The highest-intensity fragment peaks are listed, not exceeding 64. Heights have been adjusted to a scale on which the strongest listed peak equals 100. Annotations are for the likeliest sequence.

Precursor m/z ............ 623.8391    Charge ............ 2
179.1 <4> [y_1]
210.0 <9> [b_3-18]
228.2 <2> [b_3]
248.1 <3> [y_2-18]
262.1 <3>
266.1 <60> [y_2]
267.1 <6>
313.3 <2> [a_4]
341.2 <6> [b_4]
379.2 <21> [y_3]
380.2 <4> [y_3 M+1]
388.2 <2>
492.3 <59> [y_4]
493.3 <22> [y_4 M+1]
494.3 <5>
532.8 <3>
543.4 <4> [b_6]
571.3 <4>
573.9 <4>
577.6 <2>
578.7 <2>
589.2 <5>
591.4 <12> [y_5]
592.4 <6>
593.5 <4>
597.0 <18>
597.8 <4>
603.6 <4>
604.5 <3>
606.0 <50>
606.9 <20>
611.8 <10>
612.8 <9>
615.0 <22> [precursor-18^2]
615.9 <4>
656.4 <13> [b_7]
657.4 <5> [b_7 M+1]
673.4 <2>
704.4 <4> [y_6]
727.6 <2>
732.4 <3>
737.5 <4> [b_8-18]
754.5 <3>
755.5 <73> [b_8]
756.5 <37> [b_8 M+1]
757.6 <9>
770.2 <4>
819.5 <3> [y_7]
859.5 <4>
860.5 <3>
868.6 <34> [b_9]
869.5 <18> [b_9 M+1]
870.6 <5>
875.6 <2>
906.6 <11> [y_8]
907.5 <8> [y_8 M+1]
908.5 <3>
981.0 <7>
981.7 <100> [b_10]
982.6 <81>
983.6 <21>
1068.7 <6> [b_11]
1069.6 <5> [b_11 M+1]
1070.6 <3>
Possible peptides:
  AGVISDLVLLSC[+57.0215] - 0.99
Error: -0.2 ppm | Backbone bonds with an ion: 9 of 11 | Protein match: acetylglutamate kinase (CHLRE_01g015000v5, A8HPI1) | Location: 98-109 | Taxon: Chlamydomonas reinhardtii | Residues whose order the peaks leave open: A1-V3

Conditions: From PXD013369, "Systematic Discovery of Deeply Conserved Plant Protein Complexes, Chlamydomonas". Sample from Chlamydomonas reinhardtii. Recorded for this sample: run type: fraction series; strain: UTEX 2337 (cell wall-less); material: whole cells; extract: nuclear extract (CelLytic PN kit); method: size exclusion fractionation (BioSep-SEC-s4000), Orbitrap Fusion; fraction: 27. Protein cleavage by trypsin. Fragment m/z values are accurate only to about 0.5.